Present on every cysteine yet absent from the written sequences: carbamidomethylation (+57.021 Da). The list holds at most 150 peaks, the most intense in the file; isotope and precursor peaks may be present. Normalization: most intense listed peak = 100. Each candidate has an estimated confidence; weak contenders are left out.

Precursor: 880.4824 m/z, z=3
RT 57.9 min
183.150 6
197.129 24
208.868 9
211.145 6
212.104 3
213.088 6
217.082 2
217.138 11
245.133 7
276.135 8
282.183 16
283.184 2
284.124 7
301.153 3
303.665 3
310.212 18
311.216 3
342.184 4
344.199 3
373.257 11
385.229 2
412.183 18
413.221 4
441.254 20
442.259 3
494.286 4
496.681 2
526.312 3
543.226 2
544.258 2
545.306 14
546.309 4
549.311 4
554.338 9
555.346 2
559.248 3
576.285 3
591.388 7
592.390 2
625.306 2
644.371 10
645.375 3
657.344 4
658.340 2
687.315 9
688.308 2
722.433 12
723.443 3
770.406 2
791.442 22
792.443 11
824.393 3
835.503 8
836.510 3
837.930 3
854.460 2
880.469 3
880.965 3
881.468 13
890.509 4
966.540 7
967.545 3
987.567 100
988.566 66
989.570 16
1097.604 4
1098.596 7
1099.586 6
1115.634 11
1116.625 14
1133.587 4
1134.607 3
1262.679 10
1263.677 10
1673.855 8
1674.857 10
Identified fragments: 373.257 y3 | 545.306 y5 | 644.371 y6 | 791.442 y7 | 890.509 y8 | 987.567 y9 | 494.286 y9++ | 1115.634 y10 | 1262.679 y11 | 1097.604 y10-H2O | 1098.596 y10-NH3 | 549.311 y10-H2O++ | 282.183 PLA internal | 284.124 PDA internal | 310.212 PVL internal | 344.199 PVF internal | 591.388 PVLPLA internal | 283.184 PLA internal isotope | 311.216 PVL internal isotope | 546.309 y5 isotope | 592.390 PVLPLA internal isotope | 645.375 y6 isotope | 792.443 y7 isotope | 988.566 y9 isotope | 989.570 y9 2nd isotope | 1263.677 y11 isotope
Peptide: TVPVLPLAM[+15.9949]PDARFQPVFVGDVVR
Match confidence: very likely, 90%
Monoisotopic mass: 2638.4305 Da; Precursor error: -1.9 ppm; Explained intensity: 55%; Bond coverage: 8 of 23

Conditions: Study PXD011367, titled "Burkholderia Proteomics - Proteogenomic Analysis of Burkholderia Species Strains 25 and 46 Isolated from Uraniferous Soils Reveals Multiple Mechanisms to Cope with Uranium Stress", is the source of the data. Taxonomy: Burkholderia sp. H5.7(2011). Recorded for this sample: strain: SRS-46; genome: SAMN08567954; material: cells; treatment: untreated (no uranium); dose: 0 µM uranium; time: 1 day; medium: 4 M medium with 0.04% yeast extract. Protein cleavage by trypsin. Spectra from Q Exactive.